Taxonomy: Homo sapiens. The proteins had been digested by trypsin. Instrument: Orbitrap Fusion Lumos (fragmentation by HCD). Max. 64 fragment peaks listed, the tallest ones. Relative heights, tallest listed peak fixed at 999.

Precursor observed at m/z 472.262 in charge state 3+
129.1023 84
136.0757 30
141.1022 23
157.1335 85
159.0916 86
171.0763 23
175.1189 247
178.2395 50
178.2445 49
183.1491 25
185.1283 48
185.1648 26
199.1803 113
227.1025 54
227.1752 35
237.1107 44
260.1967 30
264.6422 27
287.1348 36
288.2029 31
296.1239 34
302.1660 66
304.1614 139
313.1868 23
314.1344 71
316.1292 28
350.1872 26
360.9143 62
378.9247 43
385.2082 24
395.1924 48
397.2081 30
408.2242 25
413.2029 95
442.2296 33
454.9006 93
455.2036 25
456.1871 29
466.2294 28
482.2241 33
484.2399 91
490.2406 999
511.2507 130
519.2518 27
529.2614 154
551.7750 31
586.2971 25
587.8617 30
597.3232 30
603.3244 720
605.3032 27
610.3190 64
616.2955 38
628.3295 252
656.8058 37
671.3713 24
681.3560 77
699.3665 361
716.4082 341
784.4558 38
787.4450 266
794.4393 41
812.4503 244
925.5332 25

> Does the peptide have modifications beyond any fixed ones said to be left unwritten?
No, none to report.

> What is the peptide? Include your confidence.
KSPESVALIWER [very strong, 99%]

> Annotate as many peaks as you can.
157.1335 is int AL-CO | 159.0916 is Imm-W | 175.1189 is y1 | 185.1283 is int AL | 199.1803 is int LI-CO | 227.1025 is int PE | 227.1752 is int LI | 237.1107 is y3-NH3(2+) | 287.1348 is y2-NH3 | 296.1239 is int SPE-H2O | 302.1660 is y4(2+) | 304.1614 is y2 | 313.1868 is b3 | 314.1344 is int SPE | 316.1292 is int WE | 350.1872 is b7(2+) | 413.2029 is int PESV | 442.2296 is b4 | 484.2399 is int PESVA | 490.2406 is y3 | 511.2507 is b5-H2O | 529.2614 is b5 | 586.2971 is y4-NH3 | 597.3232 is int PESVAL | 603.3244 is y4 | 610.3190 is b6-H2O | 628.3295 is b6 | 671.3713 is a7 | 681.3560 is b7-H2O | 699.3665 is b7 | 716.4082 is y5 | 784.4558 is a8 | 787.4450 is y6 | 794.4393 is b8-H2O | 812.4503 is b8 | 925.5332 is b9

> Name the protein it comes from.
Acetyl-coenzyme A synthetase 2-like, mitochondrial (ACSS1, Q9NUB1), residues 121 to 132.

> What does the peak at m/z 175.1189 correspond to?
Peak m/z 175.1189 -> y1: the last residue (R), charge 1+.